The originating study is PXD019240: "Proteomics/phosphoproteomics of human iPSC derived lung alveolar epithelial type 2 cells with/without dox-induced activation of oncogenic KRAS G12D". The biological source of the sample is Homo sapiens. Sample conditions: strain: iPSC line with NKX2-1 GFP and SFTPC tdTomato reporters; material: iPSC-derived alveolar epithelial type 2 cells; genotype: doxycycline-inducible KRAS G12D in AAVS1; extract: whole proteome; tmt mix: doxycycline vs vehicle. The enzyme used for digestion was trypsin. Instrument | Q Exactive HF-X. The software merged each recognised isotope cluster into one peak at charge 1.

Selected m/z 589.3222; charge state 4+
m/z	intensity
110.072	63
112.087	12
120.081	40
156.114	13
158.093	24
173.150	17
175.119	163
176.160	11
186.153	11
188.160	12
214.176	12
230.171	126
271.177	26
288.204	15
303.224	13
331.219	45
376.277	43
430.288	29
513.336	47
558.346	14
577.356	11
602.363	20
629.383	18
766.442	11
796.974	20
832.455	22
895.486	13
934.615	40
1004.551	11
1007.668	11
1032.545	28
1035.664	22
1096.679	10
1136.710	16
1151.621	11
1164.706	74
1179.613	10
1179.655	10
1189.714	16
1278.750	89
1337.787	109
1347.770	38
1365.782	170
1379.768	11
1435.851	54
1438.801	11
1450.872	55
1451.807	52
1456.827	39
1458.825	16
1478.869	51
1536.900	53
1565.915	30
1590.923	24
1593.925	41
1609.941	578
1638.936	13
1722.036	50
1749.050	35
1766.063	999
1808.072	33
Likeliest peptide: [TMT6plex]-TLNAHEHFVTSLDFHK[TMT6plex] - very likely
Modified residues: a TMT 6/10/11-plex tag on the N-terminus and a TMT 6/10/11-plex tag on K16 | Elemental formula: C102[13C]8H166N26[15N]2O29 | Calculated mass: 2353.2585 Da | Intensity explained: 14% | From protein: Platelet-activating factor acetylhydrolase IB subunit beta (PAFAH1B1, P43034) | Protein's organism: Homo sapiens | Observed mass: 2353.260 Da | Residues whose order the peaks leave open: L2-N3, V9-F14
Marked peaks: whole tag = 230.17; imm. H = 110.07; y2 = 513.34; b1 = 331.22; y1 = 376.28; imm. F = 120.08; b7 = 1032.55; b4 = 629.38; b3 = 558.35; a1 = 303.22; b6 = 895.49; b5 = 766.44; a7 = 1004.55; a8 = 1151.62; b8 = 1179.61